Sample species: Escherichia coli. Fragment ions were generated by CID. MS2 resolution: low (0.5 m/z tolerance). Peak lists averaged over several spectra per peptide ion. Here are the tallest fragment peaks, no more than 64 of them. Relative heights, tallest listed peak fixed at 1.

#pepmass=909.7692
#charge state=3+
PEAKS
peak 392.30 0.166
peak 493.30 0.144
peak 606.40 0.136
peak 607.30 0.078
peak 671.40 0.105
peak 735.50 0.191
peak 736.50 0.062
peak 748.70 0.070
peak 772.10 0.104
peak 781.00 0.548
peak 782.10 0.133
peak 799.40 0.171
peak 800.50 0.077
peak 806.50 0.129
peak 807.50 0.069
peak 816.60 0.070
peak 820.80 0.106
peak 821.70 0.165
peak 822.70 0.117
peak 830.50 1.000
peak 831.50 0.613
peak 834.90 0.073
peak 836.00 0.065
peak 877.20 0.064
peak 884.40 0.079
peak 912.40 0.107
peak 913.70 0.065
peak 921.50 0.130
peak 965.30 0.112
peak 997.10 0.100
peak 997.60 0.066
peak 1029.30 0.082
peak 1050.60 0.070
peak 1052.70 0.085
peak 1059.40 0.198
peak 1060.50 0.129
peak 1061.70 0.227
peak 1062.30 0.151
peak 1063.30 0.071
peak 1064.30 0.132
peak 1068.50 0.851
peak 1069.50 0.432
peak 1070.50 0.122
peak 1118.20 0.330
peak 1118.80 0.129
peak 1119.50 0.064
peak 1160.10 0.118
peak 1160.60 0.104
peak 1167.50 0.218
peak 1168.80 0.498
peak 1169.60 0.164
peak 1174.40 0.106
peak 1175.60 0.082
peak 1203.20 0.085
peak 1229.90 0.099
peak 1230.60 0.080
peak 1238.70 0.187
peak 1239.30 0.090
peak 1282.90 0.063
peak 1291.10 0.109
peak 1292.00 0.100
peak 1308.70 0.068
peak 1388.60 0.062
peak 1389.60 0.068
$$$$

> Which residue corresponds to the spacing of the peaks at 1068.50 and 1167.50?
The gap amounts to 99.00; the matching residue is valine (V) at residue mass 99.07.

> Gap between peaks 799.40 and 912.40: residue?
Gap of 113.00 observed, consistent with residue mass 113.08 for leucine or isoleucine (L/I).

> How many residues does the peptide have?
Length: 26 residues.

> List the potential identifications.
M[Oxidation]GPGQALQLFDGSNQVFDAEITSASK (prob. 0.99)

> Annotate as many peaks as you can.
830.50 → b16++
1068.50 → y10
781.00 → b15++
1168.80 → b22++
1069.50 → y10 isotope
1118.20 → b21++
1061.70 → b20++
1167.50 → y11
735.50 → y7
1238.70 → b24-H2O++
799.40 → b8
392.30 → y4
493.30 → y5
606.40 → y6
921.50 → y9
806.50 → y8
965.30 → y18++
1291.10 → b25++ or y25++
912.40 → b9
671.40 → b7
772.10 → b15-H2O++
997.10 → b19++
1052.70 → b20-H2O++
1203.20 → b23-H2O++
1029.30 → y19++
800.50 → b8 isotope
834.90 → y16++
1050.60 → y10-H2O
807.50 → y8 isotope
736.50 → y7 isotope

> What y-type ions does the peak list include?
y4, y5, y6, y7, y8, y9, y10, y11, y16, y18 and y19.

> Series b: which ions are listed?
b7, b8, b9, b15, b16, b19, b20, b21 and b22.

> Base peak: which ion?
Peak m/z 830.50 -> b16++: the first 16 residues (MGPGQALQLFDGSNQV), charge 2+.

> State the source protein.
Ribosomal RNA small subunit methyltransferase E (rsmE, P0AGL7), residues 34 to 59.